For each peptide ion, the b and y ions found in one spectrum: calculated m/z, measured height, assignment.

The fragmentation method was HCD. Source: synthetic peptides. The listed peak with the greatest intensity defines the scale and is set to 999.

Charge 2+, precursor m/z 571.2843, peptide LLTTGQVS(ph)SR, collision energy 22
227.1754 569 b2
262.1510 30 y2
328.2231 170 b3
407.6764 40 y7^2
429.1494 120 y3
429.2708 30 b4
458.2002 450 y8^2
486.2922 20 b5
514.7422 90 y9^2
528.2178 70 y4
614.3508 30 b6
656.2763 30 y5
713.2978 310 y6
713.4192 30 b7
814.3455 330 y7
915.3931 999 y8
1028.4772 30 y9

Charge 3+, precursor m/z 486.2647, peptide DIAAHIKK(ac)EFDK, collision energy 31
147.1128 60 y1
229.1183 100 b2
262.1397 60 y2
300.1554 30 b3
409.2082 40 y3
475.2713 20 y7^2
538.2507 30 y4
543.8007 330 y8^2
579.3193 180 y9^2
614.8379 999 y10^2
671.3799 20 y11^2
708.3563 80 y5
836.4512 160 y6
949.5353 130 y7
1086.5942 20 y8

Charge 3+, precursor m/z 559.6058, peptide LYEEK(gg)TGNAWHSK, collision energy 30
147.1128 80 y1
234.1448 460 y2
277.1547 460 b2
314.6637 30 y5^2
371.2037 509 y3
371.6852 30 y6^2
400.1959 60 y7^2
406.1973 70 b3
450.7198 50 y8^2
535.2399 40 b4
557.2831 350 y4
571.7887 390 y9^2
628.3202 390 y5
636.3100 270 y10^2
700.8313 739 y11^2
742.3631 180 y6
765.8522 30 b12^2
777.3777 20 b5
782.3630 999 y12^2
799.3846 569 y7
878.4254 20 b6
900.4323 649 y8
1142.5702 80 y9
1271.6127 40 y10

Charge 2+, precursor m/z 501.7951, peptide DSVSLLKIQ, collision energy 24
147.0764 120 y1
203.0663 210 b2
260.1605 100 y2
302.1347 150 b3
307.7154 10 y5^2
351.2314 20 y6^2
372.2185 20 b7^2
388.2554 250 y3
389.1667 170 b4
400.7657 240 y7^2
428.7606 10 b8^2
501.3395 619 y4
502.2508 50 b5
614.4236 280 y5
615.3348 60 b6
701.4556 999 y6
743.4298 30 b7
800.5240 100 y7
856.5139 120 b8

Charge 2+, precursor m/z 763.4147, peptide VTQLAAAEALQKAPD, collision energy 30
134.0448 20 y1
201.1234 40 b2
231.0975 999 y2
302.1347 70 y3
329.1819 120 b3
430.2296 80 y4
442.2660 70 b4
513.3031 70 b5
558.2882 40 y5
584.3402 60 b6
648.3695 20 b13^2
655.3774 60 b7
671.3723 30 y6
742.4094 40 y7
784.4199 100 b8
855.4570 130 b9
871.4520 30 y8
942.4891 50 y9
968.5411 90 b10
1013.5262 80 y10
1084.5634 80 y11
1096.5997 40 b11
1197.6473 20 y12
1295.7318 350 b13

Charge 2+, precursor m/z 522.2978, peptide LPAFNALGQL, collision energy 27
132.1019 619 y1
211.1441 40 b2
260.1605 80 y2
317.1819 80 y3
429.2496 50 b4
543.2925 150 b5
614.3297 999 b6
727.4138 470 b7
784.4352 190 b8
912.4938 240 b9

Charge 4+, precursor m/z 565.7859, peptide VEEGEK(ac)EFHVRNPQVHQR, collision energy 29
175.1190 70 y1
229.1183 819 b2
358.1609 50 b3
382.7117 150 y6^2
424.2340 60 y10^3
473.2568 70 y11^3
516.2711 679 y12^3
517.7838 300 y8^2
539.3049 40 y4
567.3180 370 y9^2
572.9729 310 y13^3
615.9871 60 y14^3
634.9943 929 y15^3
635.8474 450 y10^2
678.0084 999 y16^3
709.3817 739 y11^2
721.0226 539 y17^3
764.4162 110 y6
773.9029 539 y12^2
858.9557 270 y13^2
923.4770 60 y14^2
951.9877 240 y15^2

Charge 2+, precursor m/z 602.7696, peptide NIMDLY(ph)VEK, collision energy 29
147.1128 30 y1
228.1343 260 b2
276.1554 20 y2
359.1747 30 b3
375.2238 50 y3
474.2017 20 b4
489.2061 20 y7^2
618.2535 80 y4
731.3375 140 y5
846.3645 340 y6
977.4050 999 y7
1090.4890 10 y8

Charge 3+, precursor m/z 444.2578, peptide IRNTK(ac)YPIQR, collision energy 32
175.1190 100 y1
257.1608 190 y4^2
270.1924 10 b2
303.1775 90 y2
328.1979 50 b5^2
384.2354 10 b3
416.2616 110 y3
485.2831 50 b4
513.3143 999 y4
655.3886 350 b5
676.3777 180 y5
818.4519 70 b6

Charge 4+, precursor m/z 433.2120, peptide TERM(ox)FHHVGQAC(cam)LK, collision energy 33
147.1128 549 y1
194.1030 30 b3^2
210.6174 20 y3^2
231.0975 50 b2
260.1969 480 y2
267.6207 20 b4^2
319.1450 60 b7^3
371.1749 80 b9^3
387.1987 100 b3
409.6843 140 b6^2
413.8611 60 b10^3
420.2275 679 y3
437.5401 20 b11^3
456.7396 80 y8^2
478.2138 999 b7^2
491.2646 879 y4
500.5835 30 y12^3
525.2691 120 y9^2
527.7480 280 b8^2
534.2341 80 b4
543.5977 60 y13^3
556.2587 559 b9^2
598.8033 40 y10^2
619.3232 140 y5
620.2880 330 b10^2
655.8066 130 b11^2
672.3210 50 y11^2
676.3447 410 y6
681.3025 100 b5
775.4131 260 y7
818.3614 759 b6
912.4720 30 y8
955.4203 30 b7

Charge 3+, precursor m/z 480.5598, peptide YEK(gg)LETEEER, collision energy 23
175.1190 140 y1
281.6270 60 y4^2
293.1132 290 b2
304.1616 170 y2
324.6712 50 b4^2
332.1508 410 y5^2
389.1925 250 b5^2
396.6721 30 y6^2
433.2041 709 y3
439.7163 140 b6^2
453.2142 40 y7^2
504.2376 70 b7^2
535.2511 100 b3
562.2467 619 y4
574.2831 579 y8^2
638.8044 80 y9^2
648.3351 200 b4
663.2944 999 y5
777.3777 320 b5
792.3370 150 y6
878.4254 80 b6

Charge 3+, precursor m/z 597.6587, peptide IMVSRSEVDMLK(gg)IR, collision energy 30
175.1190 50 y1
245.1318 100 b2
288.2030 50 y2
322.2161 20 y4^2
402.2076 10 b7^2
509.2553 20 b9^2
530.3409 140 y3
643.4250 110 y4
724.3879 180 y11^2
773.9221 999 y12^2
803.4080 60 b7
839.4424 579 y13^2
889.4924 70 y6
902.4764 20 b8
988.5608 20 y7
1017.5034 80 b9
1148.5438 30 b10

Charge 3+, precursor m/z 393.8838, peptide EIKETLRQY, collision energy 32
182.0812 276 y1
310.1397 23 y2
466.2408 999 y3
469.2587 46 y7^2
579.3250 436 y4
680.3726 172 y5
809.4152 172 y6